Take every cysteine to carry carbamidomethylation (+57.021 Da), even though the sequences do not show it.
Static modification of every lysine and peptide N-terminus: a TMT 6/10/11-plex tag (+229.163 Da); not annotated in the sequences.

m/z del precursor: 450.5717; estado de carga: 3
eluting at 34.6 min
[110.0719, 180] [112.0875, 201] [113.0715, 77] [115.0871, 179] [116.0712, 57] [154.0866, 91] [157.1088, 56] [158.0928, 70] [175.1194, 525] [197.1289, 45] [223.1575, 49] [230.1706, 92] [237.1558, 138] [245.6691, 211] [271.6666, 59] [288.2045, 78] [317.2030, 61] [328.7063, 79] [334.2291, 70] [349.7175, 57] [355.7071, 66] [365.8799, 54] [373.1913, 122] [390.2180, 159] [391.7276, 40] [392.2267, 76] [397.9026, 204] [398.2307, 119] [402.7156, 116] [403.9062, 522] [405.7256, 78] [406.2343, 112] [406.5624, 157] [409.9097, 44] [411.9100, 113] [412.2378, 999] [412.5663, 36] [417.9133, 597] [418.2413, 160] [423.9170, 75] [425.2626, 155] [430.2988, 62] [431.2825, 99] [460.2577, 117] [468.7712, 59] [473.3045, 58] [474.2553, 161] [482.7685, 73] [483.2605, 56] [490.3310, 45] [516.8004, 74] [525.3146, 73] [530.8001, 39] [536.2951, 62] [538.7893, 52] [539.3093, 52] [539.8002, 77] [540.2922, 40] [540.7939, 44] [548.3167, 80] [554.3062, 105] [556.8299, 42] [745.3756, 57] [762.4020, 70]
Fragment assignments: 417.91 parent-H3PO4(3+); 175.12 y1; 112.09 immonium R-NH3; 110.07 immonium H; 390.22 y6-H3PO4(2+); 425.26 y3; 237.16 b2(2+); 554.31 y4; 230.17 intact tag; 288.20 y2; 482.77 b6-H3PO4(2+); 158.09 y1-NH3; 355.71 y5(2+); 536.30 y4-H2O; 317.20 b1; 271.67 b3-H3PO4(2+); 473.30 b2; 349.72 b4-H3PO4(2+); 157.11 y1-H2O; 539.31 b7-H3PO4(2+)
Shortlist:
1. SRS[+79.9663]REHLR 99%
PTMs: phosphorylation on S3 | Monoisotopic mass: 1348.6928 Da | Mass error: +0.4 ppm | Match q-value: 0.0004 | Taxon: Mus musculus | Residues the ladder does not order: none

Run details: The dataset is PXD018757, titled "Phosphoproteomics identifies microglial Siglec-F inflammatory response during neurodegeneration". The biological source of the sample is Mus musculus. Recorded for this sample: method: TMT labelled, phosphopeptide enrichment, LC-MS/MS. Protein cleavage by trypsin. Fragmented using HCD.